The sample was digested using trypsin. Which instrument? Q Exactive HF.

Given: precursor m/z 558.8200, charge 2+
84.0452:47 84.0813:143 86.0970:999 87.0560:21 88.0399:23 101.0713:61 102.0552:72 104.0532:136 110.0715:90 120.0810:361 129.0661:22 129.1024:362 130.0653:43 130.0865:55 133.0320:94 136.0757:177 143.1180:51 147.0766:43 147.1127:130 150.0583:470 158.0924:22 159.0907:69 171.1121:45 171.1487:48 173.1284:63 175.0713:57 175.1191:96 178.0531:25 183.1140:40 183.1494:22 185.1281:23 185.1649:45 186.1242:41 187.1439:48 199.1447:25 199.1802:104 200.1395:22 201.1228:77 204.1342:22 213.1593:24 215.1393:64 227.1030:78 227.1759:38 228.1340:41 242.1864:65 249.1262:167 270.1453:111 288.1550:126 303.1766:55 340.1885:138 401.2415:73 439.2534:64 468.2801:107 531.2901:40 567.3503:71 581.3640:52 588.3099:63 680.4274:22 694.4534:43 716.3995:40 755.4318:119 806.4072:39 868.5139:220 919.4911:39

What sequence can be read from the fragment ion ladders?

Precursor m/z 558.8200 at 2+ works out to 1115.625 Da neutral mass.

Series: y; read from: C-terminus; start: water plus a proton (19.018):
y1 150.0583: +131.0405 = M
y2 249.1262: +99.0679 = V
y 588.3099: +339.1837 = a gap (residues unknown)
y 716.3995: +128.0896 = K
From the last y ion to the whole peptide (MH+): 400.23 = a gap (residues unknown)

b ions in order from the N-terminus, measured from a proton (1.007):
b2 175.0713: +174.0640 = possibly S + S
b3 288.1550: +113.0837 = L/I
b4 401.2415: +113.0865 = L/I
b 755.4318: +354.1903 = a gap (residues unknown)
b 868.5139: +113.0821 = L/I
Step from the last b ion to MH+ less water: 230.11 = a gap that fits E + T, or M + V (order open)

b 755.4318 plus y 588.3099 differs from the neutral mass plus two protons by 226.10 = a gap that fits E + P (order open)

That gives [gap 174.0640]LLK[gap 226.10]LVM; these steps do not settle the rest. Mass does not tell L from I, so L stands for either.

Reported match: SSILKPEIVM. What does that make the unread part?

- SS: calculated 174.064, observed 174.0640
- PE: calculated 226.095, observed 226.10
Calculated mass 1115.626 Da; observed 1115.625 Da.

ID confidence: very strong
Ion assignments:
* 84.0452 = Imm-E-H2O
* 84.0813 = Imm-K-NH3
* 86.0970 = Imm-L/I
* 102.0552 = Imm-E
* 104.0532 = Imm-M
* 147.0766 = a2
* 150.0583 = y1
* 173.1284 = int. SI-CO
* 175.0713 = b2
* 183.1140 = int. SI-H2O
* 185.1649 = int. IV-CO
* 199.1802 = int. IL-CO
* 201.1228 = int. SI
* 213.1593 = int. IV
* 227.1030 = int. PE
* 227.1759 = int. IL
* 242.1864 = int. LK
* 249.1262 = y2
* 270.1453 = b3-H2O
* 288.1550 = b3
* 340.1885 = int. PEI
* 401.2415 = b4
* 439.2534 = int. PEIV
* 468.2801 = int. LKPE
* 588.3099 = y5
* 716.3995 = y6
* 755.4318 = b7
* 868.5139 = b8